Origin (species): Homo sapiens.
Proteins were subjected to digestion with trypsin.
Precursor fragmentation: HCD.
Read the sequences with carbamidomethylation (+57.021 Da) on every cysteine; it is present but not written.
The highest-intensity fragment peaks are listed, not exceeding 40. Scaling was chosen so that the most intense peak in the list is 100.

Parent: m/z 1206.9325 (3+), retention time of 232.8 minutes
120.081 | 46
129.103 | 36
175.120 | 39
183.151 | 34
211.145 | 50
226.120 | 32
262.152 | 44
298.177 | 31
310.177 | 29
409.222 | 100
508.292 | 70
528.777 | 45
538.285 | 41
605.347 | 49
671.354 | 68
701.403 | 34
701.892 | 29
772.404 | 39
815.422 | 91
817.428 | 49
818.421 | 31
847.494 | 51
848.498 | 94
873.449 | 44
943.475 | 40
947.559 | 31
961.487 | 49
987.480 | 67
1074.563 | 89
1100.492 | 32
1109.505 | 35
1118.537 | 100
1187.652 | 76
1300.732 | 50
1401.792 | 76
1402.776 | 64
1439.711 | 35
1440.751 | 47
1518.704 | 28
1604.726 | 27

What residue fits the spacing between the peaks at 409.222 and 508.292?
The residue mass of valine (V) is 99.068, which matches the gap of 99.070.

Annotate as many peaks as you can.
120.081 Imm-F, 175.120 y1, 226.120 int PAG, 262.152 y2, 409.222 y3, 508.292 y4, 528.777 b10-H2O(2+), 605.347 b5, 671.354 y5, 701.403 b13(2+), 772.404 y6, 817.428 b7, 873.449 y7, 943.475 b9-H2O, 961.487 b9, 1074.563 b10, 1100.492 y20-H2O(2+), 1109.505 y20(2+), 1118.537 y9, 1187.652 b11, 1300.732 b12, 1401.792 b13

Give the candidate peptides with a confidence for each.
RLSFTPDGSLLLTPAGCVESGENVMNTTYVFSR (near certain)

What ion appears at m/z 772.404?
The m/z 772.404 peak is y6, meaning the last 6 residues (TYVFSR), charge 1+.

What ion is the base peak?
That peak, m/z 409.222, is y3: the last 3 residues (FSR), charge 1+.

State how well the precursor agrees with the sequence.
Calculated m/z: 1206.9237; error: +7.3 ppm.

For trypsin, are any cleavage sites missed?
The chain stayed uncut after R1, which makes 1.